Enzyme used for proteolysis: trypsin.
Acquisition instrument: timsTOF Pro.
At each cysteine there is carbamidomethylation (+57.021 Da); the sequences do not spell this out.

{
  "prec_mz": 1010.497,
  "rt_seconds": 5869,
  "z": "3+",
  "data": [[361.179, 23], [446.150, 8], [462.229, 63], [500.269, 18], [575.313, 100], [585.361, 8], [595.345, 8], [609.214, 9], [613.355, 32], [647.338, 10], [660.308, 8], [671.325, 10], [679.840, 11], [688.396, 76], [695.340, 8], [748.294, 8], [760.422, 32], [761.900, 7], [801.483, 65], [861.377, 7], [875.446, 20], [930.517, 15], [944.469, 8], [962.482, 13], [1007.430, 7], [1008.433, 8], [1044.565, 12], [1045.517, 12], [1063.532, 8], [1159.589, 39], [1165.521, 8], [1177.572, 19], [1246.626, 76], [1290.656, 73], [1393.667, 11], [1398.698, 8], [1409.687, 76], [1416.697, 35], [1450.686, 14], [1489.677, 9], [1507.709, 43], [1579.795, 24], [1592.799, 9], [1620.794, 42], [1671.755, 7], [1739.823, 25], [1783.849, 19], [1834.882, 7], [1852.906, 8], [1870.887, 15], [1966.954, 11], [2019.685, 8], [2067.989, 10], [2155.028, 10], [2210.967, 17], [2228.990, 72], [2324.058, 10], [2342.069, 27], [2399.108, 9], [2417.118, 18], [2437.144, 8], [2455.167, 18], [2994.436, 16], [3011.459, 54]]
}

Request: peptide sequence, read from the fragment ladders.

With a charge of 3+, the precursor at m/z 1010.497 amounts to 3028.469 Da as a neutral molecule.

With water plus a proton (19.018) as the starting point, the y ladder from the C-terminus reads:
y ion 361.179: +342.161 = a gap consistent with R + W
y ion 462.229: +101.050 = T
y ion 575.313: +113.084 = L/I
y ion 688.396: +113.083 = L/I
y ion 801.483: +113.087 = L/I
y ion 930.517: +129.034 = E
y ion 1044.565: +114.048 = N
y ion 1159.589: +115.024 = D
y ion 1246.626: +87.037 = S
y ion 1409.687: +163.061 = Y
y ion 1579.795: +170.108 = a gap consistent with A + V, or G + L/I
y ion 1739.823: +160.028 = C(+57.02)
y ion 1852.906: +113.083 = L/I
y ion 1966.954: +114.048 = N
y ion 2067.989: +101.035 = T
y ion 2155.028: +87.039 = S
y ion 2417.118: +262.090 = a gap consistent with D + F, or M + M
Remaining mass between the last y ion and MH+: 612.36 = a stretch of undetermined residues

The b ladder begins at 1.007 (a proton) and is read from the N-terminus:
b ion 500.269: +499.262 = a stretch of undetermined residues
b ion 613.355: +113.086 = L/I
b ion 760.422: +147.067 = F
b ion 875.446: +115.024 = D
b ion 962.482: +87.036 = S
b ion 1063.532: +101.050 = T
b ion 1177.572: +114.040 = N
b ion 1290.656: +113.084 = L/I
b ion 1450.686: +160.030 = C(+57.02)
b ion 1507.709: +57.023 = G
b ion 1620.794: +113.085 = L/I
b ion 1783.849: +163.055 = Y
b ion 1870.887: +87.038 = S
b ion 2228.990: +358.103 = a stretch of undetermined residues
b ion 2342.069: +113.079 = L/I
b ion 2455.167: +113.098 = L/I

These steps get as far as <499.262>LFDSTNLCGLYSDNELLLT<342.161>, leaving the gaps open. Each L may be isoleucine.

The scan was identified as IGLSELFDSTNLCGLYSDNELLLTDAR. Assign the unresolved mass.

- IGLSE: calculated 499.264, observed 499.262
- DAR: calculated 342.165, observed 342.161
The peptide's calculated mass is 3028.470 Da.

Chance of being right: 99%
Annotation: 361.18 [y3], 462.23 [y4], 575.31 [y5], 688.40 [y6], 801.48 [y7], 930.52 [y8], 1044.57 [y9], 1159.59 [y10], 1246.63 [y11], 1409.69 [y12], 1579.80 [y14], 1739.82 [y15], 1852.91 [y16], 1966.95 [y17], 2067.99 [y18], 2155.03 [y19], 2417.12 [y21], 500.27 [b5], 613.36 [b6], 760.42 [b7], 875.45 [b8], 962.48 [b9], 1063.53 [b10], 1177.57 [b11], 1290.66 [b12], 1450.69 [b13], 1507.71 [b14], 1620.79 [b15], 1783.85 [b16], 1870.89 [b17], 2228.99 [b20], 2342.07 [b21], 2455.17 [b22], 1834.88 [y16-H2O], 2399.11 [y21-H2O], 595.35 [b6-H2O], 944.47 [b9-H2O], 1045.52 [b10-H2O], 1489.68 [b14-H2O], 2210.97 [b20-H2O], 2324.06 [b21-H2O], 2437.14 [b22-H2O], 585.36 [a6], 1592.80 [a15], 446.15 [int. SDNE]